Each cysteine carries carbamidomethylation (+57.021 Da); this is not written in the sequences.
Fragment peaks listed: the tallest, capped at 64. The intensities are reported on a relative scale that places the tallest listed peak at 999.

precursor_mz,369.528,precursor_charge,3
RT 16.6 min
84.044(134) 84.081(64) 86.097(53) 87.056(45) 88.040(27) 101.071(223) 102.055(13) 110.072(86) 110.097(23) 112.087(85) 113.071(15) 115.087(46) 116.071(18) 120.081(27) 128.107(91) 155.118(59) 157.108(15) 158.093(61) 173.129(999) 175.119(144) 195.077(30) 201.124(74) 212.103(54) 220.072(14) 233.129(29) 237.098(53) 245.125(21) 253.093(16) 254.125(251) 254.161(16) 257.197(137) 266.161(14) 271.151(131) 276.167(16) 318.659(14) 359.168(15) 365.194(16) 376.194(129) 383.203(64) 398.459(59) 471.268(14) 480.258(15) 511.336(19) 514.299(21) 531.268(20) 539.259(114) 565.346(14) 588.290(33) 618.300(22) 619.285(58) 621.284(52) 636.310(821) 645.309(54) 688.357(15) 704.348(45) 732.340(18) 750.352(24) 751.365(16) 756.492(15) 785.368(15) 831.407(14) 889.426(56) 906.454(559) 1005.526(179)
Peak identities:
a(2)	173.129
y(6)	636.310
y(8)	906.454
y(9)	1005.526
y(1)	175.119
internal-NR	271.151
y(4)	376.194
y(5)	539.259
imm R-NH3	112.087
b(2)	201.124
y(1)-NH3	158.093
y(6)-NH3	619.285
y(8)-NH3	889.426
imm N	87.056
y(6)-H2O	618.300
y(2)-NH3	245.125
internal-NRPY	531.268
internal-RP	254.161
y(4)-NH3	359.168
y(1)-H2O	157.108
b(4)	471.268
y(6)++	318.659
Proposed peptide: TVNRPYGGSR
ID confidence: 99%
Modified residues: none; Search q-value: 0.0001; Neutral mass: 1105.562 Da; Stretches of unproven order: N3-R4, G7-S9

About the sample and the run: Organism: Schistosoma mansoni. Sample details: material: esophageal fragment; time: adult, 45 days after mouse infection. Digestion was done with trypsin.